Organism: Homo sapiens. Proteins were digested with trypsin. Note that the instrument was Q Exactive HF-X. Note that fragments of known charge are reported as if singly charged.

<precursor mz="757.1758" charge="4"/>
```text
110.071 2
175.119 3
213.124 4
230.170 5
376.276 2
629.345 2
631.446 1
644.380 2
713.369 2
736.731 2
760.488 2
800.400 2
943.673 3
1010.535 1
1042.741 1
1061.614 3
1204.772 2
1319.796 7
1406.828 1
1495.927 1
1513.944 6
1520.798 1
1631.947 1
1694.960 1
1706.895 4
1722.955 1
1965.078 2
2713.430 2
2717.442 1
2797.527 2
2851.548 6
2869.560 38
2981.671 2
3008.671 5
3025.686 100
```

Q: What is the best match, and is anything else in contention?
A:
1. (tmt)-K(tmt)K(tmt)MEDSVGC(cam)LETAEEVK(tmt)R	99%

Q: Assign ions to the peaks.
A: 175.119 y1, 230.170 cleaved tag, 631.446 y3, 760.488 y4, 1061.614 y7, 1204.772 b4, 1319.796 b5, 1406.828 b6, 1520.798 y11, 1694.960 a9, 1706.895 y13, 1722.955 b9, 1965.078 b11, 3025.686 precursor